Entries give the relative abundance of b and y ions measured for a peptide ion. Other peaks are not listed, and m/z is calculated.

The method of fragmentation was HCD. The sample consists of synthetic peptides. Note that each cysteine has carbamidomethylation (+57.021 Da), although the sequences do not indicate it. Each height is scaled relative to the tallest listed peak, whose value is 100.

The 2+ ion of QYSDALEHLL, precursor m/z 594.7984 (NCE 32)
132.102	27	y1
245.186	30	y2
292.129	14	b2
382.245	100	y3
511.287	44	y4
529.251	13	b9(2+)
624.372	48	y5
695.409	56	y6
810.436	48	y7
897.468	78	y8

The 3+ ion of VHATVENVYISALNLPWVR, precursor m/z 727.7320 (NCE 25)
175.119	19	y1
308.172	5	b3
376.190	14	b7(2+)
425.725	19	b8(2+)
507.256	24	b9(2+)
557.319	100	y4
563.798	10	b10(2+)
607.314	14	b11(2+)
637.330	19	b6
642.833	19	b12(2+)
670.404	24	y5
699.375	48	b13(2+)
751.373	29	b7
756.396	10	b14(2+)
784.446	67	y6
812.938	38	b15(2+)
850.442	62	b8
897.531	52	y7
954.504	5	b17(2+)
968.568	24	y8
1013.505	48	b9
1055.600	57	y9
1126.589	14	b10
1168.684	19	y10
1213.621	14	b11
1331.747	10	y11

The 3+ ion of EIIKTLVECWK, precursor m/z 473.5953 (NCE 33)
147.113	19	y1
243.134	7	b2
247.115	1	y3(2+)
333.192	46	y2
361.171	4	y5(2+)
493.223	49	y3
532.284	13	y8(2+)
585.361	3	b5
588.826	3	y9(2+)
622.265	100	y4
698.445	2	b6
721.334	54	y5
834.418	13	y6
935.466	33	y7
1063.560	2	y8

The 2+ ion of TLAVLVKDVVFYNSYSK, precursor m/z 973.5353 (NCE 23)
147.113	13	y1
215.139	11	b2
234.145	19	y2
286.176	31	b3
385.245	40	b4
397.208	13	y3
484.240	21	y4
498.329	50	b5
597.397	45	b6
598.283	22	y5
761.346	19	y6
781.417	36	y13(2+)
830.951	39	y14(2+)
866.469	60	y15(2+)
908.415	61	y7
939.587	32	b9
1007.483	53	y8
1038.656	30	b10
1106.552	29	y9
1185.724	14	b11
1221.579	93	y10
1349.674	100	y11
1448.742	46	y12
1561.826	37	y13

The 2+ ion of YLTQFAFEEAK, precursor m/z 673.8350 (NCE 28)
147.113	7	y1
218.150	14	y2
277.155	64	b2
347.193	9	y3
378.202	14	b3
476.235	18	y4
485.237	3	y8(2+)
506.261	3	b4
535.761	14	y9(2+)
592.303	2	y10(2+)
623.304	22	y5
653.329	3	b5
694.341	43	y6
841.409	80	y7
969.468	27	y8
1070.515	100	y9
1183.599	8	y10

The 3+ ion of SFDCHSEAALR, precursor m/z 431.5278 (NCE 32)
175.119	21	y1
235.108	11	b2
288.203	7	y2
359.240	10	y3
392.209	58	y7(2+)
430.277	30	y4
472.224	31	y8(2+)
529.738	46	y9(2+)
559.320	28	y5
603.272	11	y10(2+)
646.352	100	y6
647.224	1	b5
783.411	33	y7
943.441	2	y8

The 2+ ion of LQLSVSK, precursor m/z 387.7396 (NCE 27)
147.113	7	y1
234.145	37	y2
242.150	43	b2
333.213	12	y3
355.234	2	b3
420.245	29	y4
533.329	100	y5
661.388	33	y6

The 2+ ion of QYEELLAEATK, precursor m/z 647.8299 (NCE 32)
147.113	25	y1
248.160	36	y2
292.129	17	b2
316.684	2	y6(2+)
319.198	43	y3
373.226	1	y7(2+)
421.172	9	b3
448.240	36	y4
519.277	100	y5
550.214	3	b4
632.361	98	y6
663.298	2	b5
745.445	59	y7
847.420	2	b7
874.488	48	y8
1003.531	63	y9
1148.547	2	b10
1166.594	12	y10

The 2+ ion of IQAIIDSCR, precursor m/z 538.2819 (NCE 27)
175.119	1	y1
242.150	39	b2
313.187	28	b3
422.182	9	y3
426.271	6	b4
481.740	5	y8(2+)
537.209	15	y4
650.293	36	y5
763.377	25	y6
834.414	100	y7
962.472	4	y8